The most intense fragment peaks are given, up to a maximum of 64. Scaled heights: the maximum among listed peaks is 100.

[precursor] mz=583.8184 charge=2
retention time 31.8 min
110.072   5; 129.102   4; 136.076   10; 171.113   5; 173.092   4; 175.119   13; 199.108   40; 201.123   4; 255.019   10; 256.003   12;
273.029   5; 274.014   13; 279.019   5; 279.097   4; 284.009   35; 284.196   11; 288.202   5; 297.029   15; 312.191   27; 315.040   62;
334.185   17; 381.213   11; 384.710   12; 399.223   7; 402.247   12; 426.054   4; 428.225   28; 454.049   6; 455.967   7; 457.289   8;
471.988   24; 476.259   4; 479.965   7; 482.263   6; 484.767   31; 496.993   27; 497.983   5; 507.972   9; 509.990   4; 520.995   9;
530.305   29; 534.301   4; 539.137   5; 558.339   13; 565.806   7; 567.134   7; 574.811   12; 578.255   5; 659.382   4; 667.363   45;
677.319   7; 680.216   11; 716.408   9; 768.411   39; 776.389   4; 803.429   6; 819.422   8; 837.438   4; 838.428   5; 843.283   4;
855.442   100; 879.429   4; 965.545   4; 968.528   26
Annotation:
175.119 y1 +R
288.202 y2 +I
402.247 y3 +N
530.305 y4 +Q
667.363 y5 +H
334.185 y5(2+)
768.411 y6 +T
384.710 y6(2+)
855.442 y7 +S
428.225 y7(2+)
968.528 y8 +L
484.767 y8(2+)
534.301 y9(2+) +V
199.108 b2 +(ac)-GV
312.191 b3 +L
399.223 b4 +S
879.429 b8
837.438 y7-H2O
381.213 b4-H2O
482.263 b5-H2O
171.113 a2
284.196 a3
574.811 precursor-H2O(2+)
201.123 LS internal
110.072 immonium H
Candidate peptides:
* (ac)-GVLSTHQNIR (very strong)
Mods: acetylation on the N-terminus; Chemical formula: C49H83N17O16; Mass error: +1.6 ppm; Matched intensity: 56%; Backbone bonds with an ion: 9 of 9; Observed mass: 1165.622 Da; Order taken from the database: none

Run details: Sampled organism(s): Homo sapiens. Digest: trypsin. Ion dissociation was performed by HCD.